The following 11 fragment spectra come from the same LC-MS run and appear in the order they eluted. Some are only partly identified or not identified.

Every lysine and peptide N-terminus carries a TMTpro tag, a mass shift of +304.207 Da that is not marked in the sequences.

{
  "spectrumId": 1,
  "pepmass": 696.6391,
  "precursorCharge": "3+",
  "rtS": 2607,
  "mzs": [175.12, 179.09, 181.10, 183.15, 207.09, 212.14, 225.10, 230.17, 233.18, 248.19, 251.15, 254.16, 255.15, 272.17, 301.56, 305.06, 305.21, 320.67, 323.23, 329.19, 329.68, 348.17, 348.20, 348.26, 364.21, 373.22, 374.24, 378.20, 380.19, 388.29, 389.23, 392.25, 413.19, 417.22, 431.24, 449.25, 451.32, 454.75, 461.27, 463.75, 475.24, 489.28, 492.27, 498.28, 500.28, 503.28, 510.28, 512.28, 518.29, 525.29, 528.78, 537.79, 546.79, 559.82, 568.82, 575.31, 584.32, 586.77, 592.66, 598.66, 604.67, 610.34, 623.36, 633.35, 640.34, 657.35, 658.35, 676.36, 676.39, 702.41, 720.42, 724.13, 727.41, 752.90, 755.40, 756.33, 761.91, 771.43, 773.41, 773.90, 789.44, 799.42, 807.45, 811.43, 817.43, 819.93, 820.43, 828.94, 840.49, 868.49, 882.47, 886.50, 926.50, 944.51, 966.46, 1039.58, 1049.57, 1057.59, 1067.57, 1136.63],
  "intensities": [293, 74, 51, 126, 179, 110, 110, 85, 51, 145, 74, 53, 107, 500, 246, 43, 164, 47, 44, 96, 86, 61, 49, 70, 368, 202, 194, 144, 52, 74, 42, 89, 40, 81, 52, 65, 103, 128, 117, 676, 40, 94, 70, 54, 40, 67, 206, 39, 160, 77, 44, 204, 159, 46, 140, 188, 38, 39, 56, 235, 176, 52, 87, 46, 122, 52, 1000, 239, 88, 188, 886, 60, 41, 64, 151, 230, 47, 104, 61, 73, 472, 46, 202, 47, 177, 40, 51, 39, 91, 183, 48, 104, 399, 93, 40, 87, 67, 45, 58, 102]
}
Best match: SS(ph)GGT(ph)PLHS(ph)PLHTPR (prob. 0.85); S(ph)SGGT(ph)PLHS(ph)PLHTPR (prob. 0.10)
Modifications: phosphorylation on S2, phosphorylation on T5 and phosphorylation on S9 | Bonds covered: 7 of 14
Annotation (best match): 175.12 is y1 | 254.16 is y2-H2O | 255.15 is y2-NH3 | 272.17 is y2 | 305.21 is cleaved tag | 348.20 is int. PLH | 373.22 is y3 | 392.25 is b1 | 449.25 is int. PLHT | 461.27 is b2-H3PO4 | 463.75 is y8-H3PO4 2+ | 492.27 is y4-H2O | 510.28 is y4 | 518.29 is b3-H3PO4 | 568.82 is y10-H3PO4 2+ | 575.31 is b4-H3PO4 | 623.36 is y5 | 702.41 is y6-H2O | 720.42 is y6 | 756.33 is b5-H3PO4 | 789.44 is y7-H3PO4 | 926.50 is y8-H3PO4 | 966.46 is b7-H3PO4 | 1039.58 is y9-H3PO4 | 1136.63 is y10-H3PO4

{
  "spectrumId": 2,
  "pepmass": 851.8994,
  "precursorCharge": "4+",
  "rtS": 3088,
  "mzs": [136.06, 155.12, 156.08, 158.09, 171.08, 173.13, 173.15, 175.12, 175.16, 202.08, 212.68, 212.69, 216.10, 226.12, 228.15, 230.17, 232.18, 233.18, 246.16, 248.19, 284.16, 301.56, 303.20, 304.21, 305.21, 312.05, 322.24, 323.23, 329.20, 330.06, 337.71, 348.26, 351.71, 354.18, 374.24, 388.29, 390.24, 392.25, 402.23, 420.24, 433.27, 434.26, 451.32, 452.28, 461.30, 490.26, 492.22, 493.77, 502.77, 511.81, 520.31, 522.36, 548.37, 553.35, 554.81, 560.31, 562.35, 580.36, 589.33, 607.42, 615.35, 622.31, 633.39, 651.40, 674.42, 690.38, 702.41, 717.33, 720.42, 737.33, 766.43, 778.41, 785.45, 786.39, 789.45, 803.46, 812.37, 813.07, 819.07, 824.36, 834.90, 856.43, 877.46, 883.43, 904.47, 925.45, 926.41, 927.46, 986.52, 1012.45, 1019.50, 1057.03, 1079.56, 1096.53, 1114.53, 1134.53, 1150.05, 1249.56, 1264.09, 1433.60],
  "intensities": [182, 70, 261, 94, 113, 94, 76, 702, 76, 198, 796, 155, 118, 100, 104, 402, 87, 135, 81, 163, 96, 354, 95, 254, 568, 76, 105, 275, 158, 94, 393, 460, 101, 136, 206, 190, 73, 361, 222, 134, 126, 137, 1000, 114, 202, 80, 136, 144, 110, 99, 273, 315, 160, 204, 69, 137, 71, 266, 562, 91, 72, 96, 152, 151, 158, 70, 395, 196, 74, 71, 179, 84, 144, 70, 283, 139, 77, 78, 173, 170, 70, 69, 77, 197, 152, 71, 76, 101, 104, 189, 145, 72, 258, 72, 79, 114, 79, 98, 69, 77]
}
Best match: SQS(ph)LTNSLSTSDTSHRGT(ph)PSEDEAK as its M+1 isotope (prob. 0.15); SQS(ph)LTNSLS(ph)TSDTSHRGTPSEDEAK as its M+1 isotope (prob. 0.15); SQS(ph)LTNSLSTS(ph)DTSHRGTPSEDEAK as its M+1 isotope (prob. 0.15); SQS(ph)LTNSLST(ph)SDTSHRGTPSEDEAK as its M+1 isotope (prob. 0.10); something unlisted (prob. 0.45)
Annotation (best match): 305.21 is cleaved tag | 392.25 is b1 | 451.32 is y1 | 520.31 is b2 | 522.36 is y2 | 589.33 is b3-H3PO4 | 633.39 is y3-H2O | 651.40 is y3 | 702.41 is b4-H3PO4 | 766.43 is y4 | 803.46 is b5-H3PO4 | 877.46 is y5-H2O | 883.43 is b5-H2O | 1079.56 is y7

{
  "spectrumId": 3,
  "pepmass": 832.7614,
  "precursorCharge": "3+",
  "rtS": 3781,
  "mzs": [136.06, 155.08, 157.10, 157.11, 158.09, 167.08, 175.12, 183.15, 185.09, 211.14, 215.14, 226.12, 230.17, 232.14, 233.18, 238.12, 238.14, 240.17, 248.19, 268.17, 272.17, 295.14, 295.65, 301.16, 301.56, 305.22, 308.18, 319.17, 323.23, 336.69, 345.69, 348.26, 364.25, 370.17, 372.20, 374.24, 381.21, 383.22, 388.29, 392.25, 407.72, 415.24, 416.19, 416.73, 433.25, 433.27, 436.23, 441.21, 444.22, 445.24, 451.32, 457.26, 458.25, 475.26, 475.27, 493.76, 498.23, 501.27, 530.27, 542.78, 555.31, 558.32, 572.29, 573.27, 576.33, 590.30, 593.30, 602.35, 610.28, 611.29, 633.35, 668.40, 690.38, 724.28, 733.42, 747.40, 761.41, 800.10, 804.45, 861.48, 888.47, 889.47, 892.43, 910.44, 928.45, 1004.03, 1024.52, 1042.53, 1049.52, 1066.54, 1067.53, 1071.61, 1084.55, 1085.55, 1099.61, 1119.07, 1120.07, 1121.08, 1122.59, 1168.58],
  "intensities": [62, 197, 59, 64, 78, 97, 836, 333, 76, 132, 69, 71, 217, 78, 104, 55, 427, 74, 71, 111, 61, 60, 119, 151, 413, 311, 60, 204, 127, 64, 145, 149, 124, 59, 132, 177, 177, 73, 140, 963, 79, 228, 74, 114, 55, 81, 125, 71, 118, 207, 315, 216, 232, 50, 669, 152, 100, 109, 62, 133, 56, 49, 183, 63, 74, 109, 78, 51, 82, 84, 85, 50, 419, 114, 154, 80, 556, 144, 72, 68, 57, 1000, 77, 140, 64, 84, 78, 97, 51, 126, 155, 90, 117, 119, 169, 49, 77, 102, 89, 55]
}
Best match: SPSGGAAGPLLTPSQS(ph)LDGSRR as its M+1 isotope (prob. 0.45); SPSGGAAGPLLTPS(ph)QSLDGSRR as its M+1 isotope (prob. 0.45); SPSGGAAGPLLT(ph)PSQSLDGSRR as its M+1 isotope (prob. 0.10)
Annotation (best match): 155.08 is int. GP | 157.10 is int. PS-CO | 157.11 is y1-H2O | 158.09 is y1-NH3 | 167.08 is int. PS-H2O | 175.12 is y1 | 183.15 is int. PL-CO | 185.09 is int. PS | 211.14 is int. PL | 215.14 is int. LT | 226.12 is int. AGP | 238.14 is y4 2+ | 268.17 is int. GPL | 295.65 is y5 2+ | 301.16 is int. GSR | 305.22 is cleaved tag | 364.25 is a1 | 370.17 is int. PSGGA | 392.25 is b1 | 416.19 is int. DGSR | 441.21 is int. PSGGAA | 457.26 is y4-H2O | 458.25 is y4-NH3 | 475.27 is y4 | 542.78 is y10-H3PO4 2+ | 558.32 is b3-H2O | 572.29 is y5-H2O | 573.27 is y5-NH3 | 576.33 is b3 | 590.30 is y5 | 593.30 is y11-H3PO4 2+ | 633.35 is b4 | 690.38 is b5 | 733.42 is a6 | 761.41 is b6 | 861.48 is a8 | 889.47 is b8 | 1071.61 is a10 | 1084.55 is y10-H3PO4 | 1085.55 is y10-H3PO4 isotope | 1099.61 is b10

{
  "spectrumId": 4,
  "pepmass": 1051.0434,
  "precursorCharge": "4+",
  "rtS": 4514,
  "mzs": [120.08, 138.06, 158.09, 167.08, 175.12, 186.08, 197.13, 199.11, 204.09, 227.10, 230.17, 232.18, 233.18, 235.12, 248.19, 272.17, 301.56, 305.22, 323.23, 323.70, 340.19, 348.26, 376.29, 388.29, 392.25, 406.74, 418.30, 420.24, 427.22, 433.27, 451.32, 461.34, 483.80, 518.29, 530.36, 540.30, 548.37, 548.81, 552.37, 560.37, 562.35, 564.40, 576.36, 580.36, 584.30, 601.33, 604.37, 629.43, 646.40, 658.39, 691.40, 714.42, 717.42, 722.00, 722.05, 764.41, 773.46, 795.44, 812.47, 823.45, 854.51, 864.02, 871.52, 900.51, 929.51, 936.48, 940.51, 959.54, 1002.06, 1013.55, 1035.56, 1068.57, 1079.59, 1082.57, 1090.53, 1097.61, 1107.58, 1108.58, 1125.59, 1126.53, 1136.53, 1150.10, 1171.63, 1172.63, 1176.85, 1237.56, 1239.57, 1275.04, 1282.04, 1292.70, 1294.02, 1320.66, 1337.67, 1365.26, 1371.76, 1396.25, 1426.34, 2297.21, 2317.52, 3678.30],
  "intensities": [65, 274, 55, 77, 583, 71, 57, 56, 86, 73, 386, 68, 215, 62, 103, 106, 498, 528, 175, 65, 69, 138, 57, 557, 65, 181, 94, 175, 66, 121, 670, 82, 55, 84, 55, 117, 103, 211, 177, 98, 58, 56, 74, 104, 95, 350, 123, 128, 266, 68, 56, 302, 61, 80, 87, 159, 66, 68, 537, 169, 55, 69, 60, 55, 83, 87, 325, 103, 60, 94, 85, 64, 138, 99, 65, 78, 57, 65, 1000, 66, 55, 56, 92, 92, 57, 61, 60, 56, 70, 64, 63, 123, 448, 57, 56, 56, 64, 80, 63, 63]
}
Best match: QGRPS(ph)PTSPVKPSS(ph)PASKPDGQPELPLTDR as its M+2 isotope (prob. 0.40); QGRPS(ph)PTSPVKPS(ph)SPASKPDGQPELPLTDR as its M+2 isotope (prob. 0.20); QGRPS(ph)PTSPVKPSSPAS(ph)KPDGQPELPLTDR as its M+2 isotope (prob. 0.15); QGRPS(ph)PTS(ph)PVKPSSPASKPDGQPELPLTDR as its M+2 isotope (prob. 0.10); something unlisted (prob. 0.15)
Annotation (best match): 158.09 is y1-NH3 | 175.12 is y1 | 305.22 is cleaved tag | 323.70 is b3 2+ | 340.19 is int. PEL | 406.74 is b5-H3PO4 2+ | 427.22 is int. PLTD | 433.27 is b1 | 584.30 is y5-NH3 | 601.33 is y5 | 629.43 is int. PVK | 646.40 is b3 | 714.42 is y6 | 812.47 is b5-H3PO4 | 900.51 is int. PASKPD | 940.51 is y8 | 1068.57 is y9 | 1090.53 is b7-H2O | 1097.61 is b8-H3PO4 | 1107.58 is y10-H2O | 1108.58 is y10-H2O isotope | 1125.59 is y10 | 1337.67 is y12

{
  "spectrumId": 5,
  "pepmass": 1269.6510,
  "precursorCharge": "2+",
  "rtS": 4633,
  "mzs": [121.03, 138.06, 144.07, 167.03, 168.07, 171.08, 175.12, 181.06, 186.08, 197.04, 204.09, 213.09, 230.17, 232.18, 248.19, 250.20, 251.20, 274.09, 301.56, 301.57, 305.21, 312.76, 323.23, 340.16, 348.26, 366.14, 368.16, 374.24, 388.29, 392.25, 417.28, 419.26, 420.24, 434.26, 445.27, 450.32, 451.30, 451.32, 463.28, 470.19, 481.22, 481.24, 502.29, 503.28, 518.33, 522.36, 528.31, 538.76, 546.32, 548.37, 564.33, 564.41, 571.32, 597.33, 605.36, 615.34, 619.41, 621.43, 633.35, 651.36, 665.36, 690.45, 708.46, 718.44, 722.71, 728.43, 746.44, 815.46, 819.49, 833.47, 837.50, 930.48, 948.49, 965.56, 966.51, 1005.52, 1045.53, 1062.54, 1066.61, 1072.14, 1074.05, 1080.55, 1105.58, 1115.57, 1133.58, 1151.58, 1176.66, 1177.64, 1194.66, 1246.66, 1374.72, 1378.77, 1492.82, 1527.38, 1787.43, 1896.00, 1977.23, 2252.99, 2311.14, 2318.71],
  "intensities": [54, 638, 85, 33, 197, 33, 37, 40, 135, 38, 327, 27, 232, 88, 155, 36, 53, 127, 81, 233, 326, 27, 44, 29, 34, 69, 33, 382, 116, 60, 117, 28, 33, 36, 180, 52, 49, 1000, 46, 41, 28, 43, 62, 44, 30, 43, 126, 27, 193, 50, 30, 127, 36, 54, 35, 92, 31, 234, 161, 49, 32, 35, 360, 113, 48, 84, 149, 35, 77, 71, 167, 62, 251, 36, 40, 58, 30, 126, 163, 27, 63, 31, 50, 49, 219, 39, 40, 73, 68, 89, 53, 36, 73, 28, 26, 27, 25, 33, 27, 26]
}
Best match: SATSLS(ph)N(deam)GGAIQTQESGIK (prob. 0.90)
Modifications: phosphorylation on S6 and deamidation on N7 | Bonds covered: 13 of 18
Annotation: 305.21 is cleaved tag | 392.25 is b1 | 445.27 is b2-H2O | 451.32 is y1 | 463.28 is b2 | 546.32 is b3-H2O | 564.33 is b3 | 564.41 is y2 | 621.43 is y3 | 633.35 is b4-H2O | 651.36 is b4 | 690.45 is y4-H2O | 708.46 is y4 | 746.44 is b5-H2O | 819.49 is y5-H2O | 833.47 is b6-H3PO4 | 837.50 is y5 | 948.49 is b7-H3PO4 | 965.56 is y6 | 1005.52 is b8-H3PO4 | 1062.54 is b9-H3PO4 | 1066.61 is y7 | 1133.58 is b10-H3PO4 | 1176.66 is y8-H2O | 1177.64 is y8-NH3 | 1194.66 is y8 | 1246.66 is b11-H3PO4 | 1374.72 is b12-H3PO4 | 1492.82 is y12

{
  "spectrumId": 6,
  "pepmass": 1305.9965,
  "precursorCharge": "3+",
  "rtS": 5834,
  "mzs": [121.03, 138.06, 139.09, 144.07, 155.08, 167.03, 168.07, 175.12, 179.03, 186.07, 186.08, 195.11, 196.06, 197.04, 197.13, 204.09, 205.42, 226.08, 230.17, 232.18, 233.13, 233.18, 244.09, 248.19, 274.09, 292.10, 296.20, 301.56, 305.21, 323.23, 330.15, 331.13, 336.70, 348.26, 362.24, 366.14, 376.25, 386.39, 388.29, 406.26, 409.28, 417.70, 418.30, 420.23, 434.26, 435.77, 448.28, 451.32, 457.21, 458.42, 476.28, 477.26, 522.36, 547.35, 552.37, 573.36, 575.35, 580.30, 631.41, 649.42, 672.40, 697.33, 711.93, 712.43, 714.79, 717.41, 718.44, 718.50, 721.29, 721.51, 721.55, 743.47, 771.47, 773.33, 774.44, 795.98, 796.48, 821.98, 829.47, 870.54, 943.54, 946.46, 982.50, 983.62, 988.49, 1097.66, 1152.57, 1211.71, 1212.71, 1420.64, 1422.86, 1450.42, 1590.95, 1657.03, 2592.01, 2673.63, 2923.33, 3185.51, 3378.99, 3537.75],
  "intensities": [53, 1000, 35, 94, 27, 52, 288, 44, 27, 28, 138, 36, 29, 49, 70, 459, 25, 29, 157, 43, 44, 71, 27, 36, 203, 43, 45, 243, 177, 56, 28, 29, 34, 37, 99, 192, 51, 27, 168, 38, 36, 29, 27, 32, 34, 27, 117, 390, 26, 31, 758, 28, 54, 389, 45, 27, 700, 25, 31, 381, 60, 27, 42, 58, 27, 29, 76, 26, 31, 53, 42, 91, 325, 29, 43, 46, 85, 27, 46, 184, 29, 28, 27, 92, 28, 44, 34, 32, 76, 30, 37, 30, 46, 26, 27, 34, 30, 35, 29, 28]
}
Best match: GNVPVVLNNPYSENEQS(ph)PASGKQS(ph)PTK as its M+2 isotope (prob. 0.70); GNVPVVLNNPYS(ph)ENEQSPASGKQS(ph)PTK as its M+2 isotope (prob. 0.15); GNVPVVLNNPY(ph)SENEQSPASGKQS(ph)PTK as its M+2 isotope (prob. 0.10)
Annotation (best match): 197.13 is int. VP | 226.08 is int. EN-H2O | 244.09 is int. EN | 296.20 is int. VPV | 305.21 is cleaved tag | 331.13 is int. SEN | 362.24 is b1 | 409.28 is int. PVVL | 448.28 is a2 | 451.32 is y1 | 476.28 is b2 | 547.35 is a3 | 552.37 is y2 | 575.35 is b3 | 631.41 is y3-H2O | 649.42 is y3 | 672.40 is b4 | 711.93 is y8-H3PO4 2+ | 712.43 is y8-H3PO4 2+ isotope | 717.41 is y7 2+ | 718.44 is y4-H3PO4 | 743.47 is a5 | 771.47 is b5 | 795.98 is y10-H3PO4 2+ | 796.48 is y10-H3PO4 2+ isotope | 870.54 is b6 | 983.62 is b7 | 1097.66 is b8 | 1211.71 is b9 | 1212.71 is b9 isotope | 1422.86 is y8-H3PO4 | 1590.95 is y10-H3PO4

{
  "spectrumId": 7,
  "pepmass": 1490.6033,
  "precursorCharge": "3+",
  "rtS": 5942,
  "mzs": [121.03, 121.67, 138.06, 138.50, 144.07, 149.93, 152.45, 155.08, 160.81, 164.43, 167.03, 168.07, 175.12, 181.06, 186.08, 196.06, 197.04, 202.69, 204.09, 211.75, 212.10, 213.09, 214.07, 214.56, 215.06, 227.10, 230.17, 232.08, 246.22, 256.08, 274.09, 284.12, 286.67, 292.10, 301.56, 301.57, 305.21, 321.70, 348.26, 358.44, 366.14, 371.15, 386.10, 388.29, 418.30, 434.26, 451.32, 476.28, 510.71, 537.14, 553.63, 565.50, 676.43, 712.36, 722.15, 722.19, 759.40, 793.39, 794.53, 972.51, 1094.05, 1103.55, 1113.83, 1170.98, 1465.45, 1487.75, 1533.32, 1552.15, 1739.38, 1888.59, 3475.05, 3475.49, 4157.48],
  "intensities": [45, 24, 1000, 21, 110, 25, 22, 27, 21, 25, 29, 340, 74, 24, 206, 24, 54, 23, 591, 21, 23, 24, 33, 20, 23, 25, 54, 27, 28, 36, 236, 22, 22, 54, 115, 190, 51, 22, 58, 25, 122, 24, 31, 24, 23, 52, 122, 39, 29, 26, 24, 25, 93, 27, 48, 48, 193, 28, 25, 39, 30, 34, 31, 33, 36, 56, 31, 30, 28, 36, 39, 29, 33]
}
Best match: EETEY(ph)EY(ph)SGSEEEDDSHGEEGEPSSIMNVPGESTLR as its M+1 isotope (prob. 0.15); EETEY(ph)EYSGSEEEDDS(ph)HGEEGEPSSIMNVPGESTLR as its M+1 isotope (prob. 0.10); EETEY(ph)EYS(ph)GSEEEDDSHGEEGEPSSIMNVPGESTLR as its M+1 isotope (prob. 0.10); EETEY(ph)EYSGS(ph)EEEDDSHGEEGEPSSIMNVPGESTLR as its M+1 isotope (prob. 0.05); something unlisted (prob. 0.60)
Annotation (best match): 175.12 is y1 | 305.21 is cleaved tag | 434.26 is b1 | 476.28 is y4 | 759.40 is y7 | 793.39 is b4 | 972.51 is y9 | 1103.55 is y10 | 1487.75 is y14

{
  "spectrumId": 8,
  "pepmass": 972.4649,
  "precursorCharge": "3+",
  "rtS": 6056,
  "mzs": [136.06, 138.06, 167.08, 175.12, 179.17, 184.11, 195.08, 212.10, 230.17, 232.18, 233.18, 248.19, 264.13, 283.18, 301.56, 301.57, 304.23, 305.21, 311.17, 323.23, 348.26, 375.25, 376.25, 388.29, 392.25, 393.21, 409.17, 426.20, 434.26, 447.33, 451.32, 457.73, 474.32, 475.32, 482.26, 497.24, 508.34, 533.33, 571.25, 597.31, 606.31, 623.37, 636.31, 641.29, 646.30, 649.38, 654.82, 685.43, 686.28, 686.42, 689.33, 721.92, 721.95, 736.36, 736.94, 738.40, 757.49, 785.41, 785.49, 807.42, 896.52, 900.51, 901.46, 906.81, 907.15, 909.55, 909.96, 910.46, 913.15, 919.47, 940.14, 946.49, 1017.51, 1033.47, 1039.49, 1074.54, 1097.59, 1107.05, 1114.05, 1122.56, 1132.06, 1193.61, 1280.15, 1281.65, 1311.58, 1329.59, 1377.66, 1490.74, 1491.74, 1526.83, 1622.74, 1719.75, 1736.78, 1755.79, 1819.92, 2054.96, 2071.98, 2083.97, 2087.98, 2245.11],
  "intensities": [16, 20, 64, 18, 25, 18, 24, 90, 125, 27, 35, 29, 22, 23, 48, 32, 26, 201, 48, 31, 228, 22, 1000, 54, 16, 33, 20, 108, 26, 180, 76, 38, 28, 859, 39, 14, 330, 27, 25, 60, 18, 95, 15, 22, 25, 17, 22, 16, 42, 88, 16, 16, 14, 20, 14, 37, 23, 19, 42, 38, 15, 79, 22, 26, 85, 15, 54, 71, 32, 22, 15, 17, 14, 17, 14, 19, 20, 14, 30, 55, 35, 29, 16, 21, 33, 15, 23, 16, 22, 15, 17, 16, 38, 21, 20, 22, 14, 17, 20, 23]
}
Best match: AVPNVDAGSIIS(ph)DTERS(ph)DDGK as its M+1 isotope (prob. 0.70); AVPNVDAGS(ph)IISDTERS(ph)DDGK as its M+1 isotope (prob. 0.25); AVPNVDAGSIIS(ph)DT(ph)ERSDDGK as its M+1 isotope (prob. 0.05)
Annotation (best match): 184.11 is int. PN-CO | 212.10 is int. PN | 305.21 is cleaved tag | 311.17 is int. VPN | 348.26 is a1 | 376.25 is b1 | 426.20 is int. PNVD | 447.33 is a2 | 451.32 is y1 | 475.32 is b2 | 482.26 is y6-H3PO4 2+ | 497.24 is int. PNVDA | 508.34 is y2 | 597.31 is y8-H3PO4 2+ | 623.37 is y3 | 646.30 is y8 2+ | 654.82 is y9-H3PO4 2+ | 686.42 is b4 | 738.40 is y4 | 757.49 is a5 | 785.49 is b5 | 807.42 is y5-H3PO4 | 900.51 is b6 | 1097.59 is b9-H2O | 1193.61 is y8-H3PO4 | 1491.74 is b12-NH3

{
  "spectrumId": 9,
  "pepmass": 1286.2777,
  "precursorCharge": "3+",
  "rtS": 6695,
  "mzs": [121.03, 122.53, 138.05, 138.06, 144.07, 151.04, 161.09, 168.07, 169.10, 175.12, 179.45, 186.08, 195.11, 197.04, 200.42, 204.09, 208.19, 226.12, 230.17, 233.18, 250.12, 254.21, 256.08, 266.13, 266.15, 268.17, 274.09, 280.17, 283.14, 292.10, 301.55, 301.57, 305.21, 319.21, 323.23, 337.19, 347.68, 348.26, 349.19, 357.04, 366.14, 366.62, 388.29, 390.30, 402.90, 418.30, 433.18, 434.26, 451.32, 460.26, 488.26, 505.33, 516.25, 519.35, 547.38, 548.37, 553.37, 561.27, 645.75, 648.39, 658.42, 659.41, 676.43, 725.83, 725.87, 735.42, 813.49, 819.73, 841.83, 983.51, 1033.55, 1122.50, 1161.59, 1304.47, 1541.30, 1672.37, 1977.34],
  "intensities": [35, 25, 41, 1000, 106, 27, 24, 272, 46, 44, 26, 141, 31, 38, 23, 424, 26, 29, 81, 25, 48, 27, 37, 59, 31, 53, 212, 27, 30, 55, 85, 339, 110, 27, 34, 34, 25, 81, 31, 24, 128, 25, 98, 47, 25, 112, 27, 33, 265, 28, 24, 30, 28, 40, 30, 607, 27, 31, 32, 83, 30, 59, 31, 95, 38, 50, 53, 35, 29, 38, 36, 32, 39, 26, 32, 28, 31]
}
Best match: LTESM(ox)TNVLEGDS(ph)MDQDVES(ph)PVAIHQPK as its M+2 isotope (prob. 0.65); LTESM(ox)T(ph)NVLEGDSMDQDVES(ph)PVAIHQPK as its M+2 isotope (prob. 0.15); something unlisted (prob. 0.20)
Annotation (best match): 268.17 is int. PVA | 305.21 is cleaved tag | 390.30 is a1 | 418.30 is b1 | 451.32 is y1 | 519.35 is b2 | 548.37 is y2 | 648.39 is b3 | 658.42 is y3-H2O | 659.41 is y3-NH3 | 676.43 is y3 | 735.42 is b4 | 813.49 is y4 | 983.51 is b6 | 1033.55 is b7-CH4SO

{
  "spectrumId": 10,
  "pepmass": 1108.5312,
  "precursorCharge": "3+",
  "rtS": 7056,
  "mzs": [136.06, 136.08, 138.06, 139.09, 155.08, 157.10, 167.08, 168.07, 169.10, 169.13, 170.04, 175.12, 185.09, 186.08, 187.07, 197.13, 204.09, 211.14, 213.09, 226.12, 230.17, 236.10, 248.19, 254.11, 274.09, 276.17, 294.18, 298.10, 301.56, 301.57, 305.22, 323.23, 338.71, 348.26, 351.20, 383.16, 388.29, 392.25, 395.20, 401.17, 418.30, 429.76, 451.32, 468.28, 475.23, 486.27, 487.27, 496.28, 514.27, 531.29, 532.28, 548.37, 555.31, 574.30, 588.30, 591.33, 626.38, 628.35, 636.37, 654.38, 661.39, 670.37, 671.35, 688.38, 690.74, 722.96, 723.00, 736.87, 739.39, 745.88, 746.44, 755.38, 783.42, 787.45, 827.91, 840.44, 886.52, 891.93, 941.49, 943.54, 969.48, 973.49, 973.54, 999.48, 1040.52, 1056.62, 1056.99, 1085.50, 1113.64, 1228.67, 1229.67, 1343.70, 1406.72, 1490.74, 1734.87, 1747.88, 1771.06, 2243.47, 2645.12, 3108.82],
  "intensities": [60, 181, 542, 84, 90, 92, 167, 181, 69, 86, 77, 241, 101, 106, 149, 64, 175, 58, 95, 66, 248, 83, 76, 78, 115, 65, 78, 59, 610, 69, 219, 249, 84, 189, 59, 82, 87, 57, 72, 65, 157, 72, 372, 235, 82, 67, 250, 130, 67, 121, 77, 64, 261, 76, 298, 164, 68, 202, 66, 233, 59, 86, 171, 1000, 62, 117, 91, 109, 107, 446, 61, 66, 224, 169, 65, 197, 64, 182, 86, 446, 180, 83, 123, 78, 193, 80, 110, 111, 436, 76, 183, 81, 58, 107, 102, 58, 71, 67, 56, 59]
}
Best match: SQRIS(ph)DSDISDYEVDDGIGVVPPVGYR as its M+1 isotope (prob. 0.95)
Modifications: phosphorylation on S5 | Bonds covered: 14 of 26
Annotation: 136.08 is imm(Y) | 175.12 is y1 | 294.18 is int. VPP | 305.22 is cleaved tag | 338.71 is b3 2+ | 351.20 is int. PPVG | 392.25 is b1 | 395.20 is y3 | 401.17 is int. DDGI | 429.76 is b5-H3PO4 2+ | 487.27 is b6-H3PO4 2+ | 514.27 is int. PPVGY | 574.30 is y5-NH3 | 588.30 is b8-H3PO4 2+ | 591.33 is y5 | 671.35 is y6-NH3 | 688.38 is y6 | 745.88 is b11-H3PO4 2+ | 787.45 is y7 | 886.52 is y8 | 891.93 is b13-H3PO4 2+ | 943.54 is y9 | 973.54 is b6-H3PO4 | 1056.62 is y10 | 1113.64 is y11 | 1228.67 is y12 | 1229.67 is y12 isotope | 1343.70 is y13 | 1490.74 is b11-H3PO4 | 1734.87 is y16

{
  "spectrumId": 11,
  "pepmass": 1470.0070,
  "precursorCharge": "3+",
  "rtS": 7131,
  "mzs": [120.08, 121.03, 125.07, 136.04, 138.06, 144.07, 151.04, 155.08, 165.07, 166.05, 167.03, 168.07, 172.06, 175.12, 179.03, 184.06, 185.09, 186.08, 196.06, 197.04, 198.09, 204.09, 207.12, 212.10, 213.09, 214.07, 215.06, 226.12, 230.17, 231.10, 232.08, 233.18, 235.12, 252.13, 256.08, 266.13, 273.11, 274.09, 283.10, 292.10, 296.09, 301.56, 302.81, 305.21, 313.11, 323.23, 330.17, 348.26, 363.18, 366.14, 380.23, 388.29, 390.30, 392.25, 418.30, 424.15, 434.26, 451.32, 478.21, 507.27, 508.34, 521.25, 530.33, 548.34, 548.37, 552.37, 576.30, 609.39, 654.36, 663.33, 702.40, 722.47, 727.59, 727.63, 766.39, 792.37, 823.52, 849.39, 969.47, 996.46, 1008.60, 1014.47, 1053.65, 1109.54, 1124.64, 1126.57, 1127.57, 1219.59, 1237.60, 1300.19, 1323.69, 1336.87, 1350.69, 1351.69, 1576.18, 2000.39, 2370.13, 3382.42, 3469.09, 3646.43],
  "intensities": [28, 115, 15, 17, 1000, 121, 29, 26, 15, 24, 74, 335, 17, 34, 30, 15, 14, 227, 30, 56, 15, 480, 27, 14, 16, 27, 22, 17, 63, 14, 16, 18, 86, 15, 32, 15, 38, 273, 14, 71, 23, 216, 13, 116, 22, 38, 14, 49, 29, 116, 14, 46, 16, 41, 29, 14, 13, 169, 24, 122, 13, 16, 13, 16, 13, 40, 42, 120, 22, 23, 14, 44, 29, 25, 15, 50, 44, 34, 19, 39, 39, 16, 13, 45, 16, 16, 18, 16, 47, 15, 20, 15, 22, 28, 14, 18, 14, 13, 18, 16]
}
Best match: SDS(ph)SEGFLQLPHQDSQDSSSVGSNS(ph)LEDGQTLGTK as its M+2 isotope (prob. 0.15); SDS(ph)SEGFLQLPHQDSQDSSSVGS(ph)NSLEDGQTLGTK as its M+2 isotope (prob. 0.15); SDS(ph)SEGFLQLPHQDSQDSSS(ph)VGSNSLEDGQTLGTK as its M+2 isotope (prob. 0.10); SDS(ph)SEGFLQLPHQDSQDS(ph)SSVGSNSLEDGQTLGTK as its M+2 isotope (prob. 0.10); something unlisted (prob. 0.50)
Annotation (best match): 120.08 is imm(F) | 305.21 is cleaved tag | 392.25 is b1 | 451.32 is y1 | 507.27 is b2 | 552.37 is y2 | 576.30 is b3-H3PO4 | 609.39 is y3 | 663.33 is b4-H3PO4 | 722.47 is y4 | 792.37 is b5-H3PO4 | 823.52 is y5 | 849.39 is b6-H3PO4 | 996.46 is b7-H3PO4 | 1008.60 is y7 | 1109.54 is b8-H3PO4 | 1237.60 is b9-H3PO4 | 1350.69 is b10-H3PO4 | 1351.69 is b10-H3PO4 isotope

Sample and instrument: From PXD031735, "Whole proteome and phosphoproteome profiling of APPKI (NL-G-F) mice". Species sampled: Mus musculus. Conditions of this sample: material: brain. The digest was prepared with trypsin. Spectra were acquired by HCD fragmentation; the instrument was Q Exactive HF.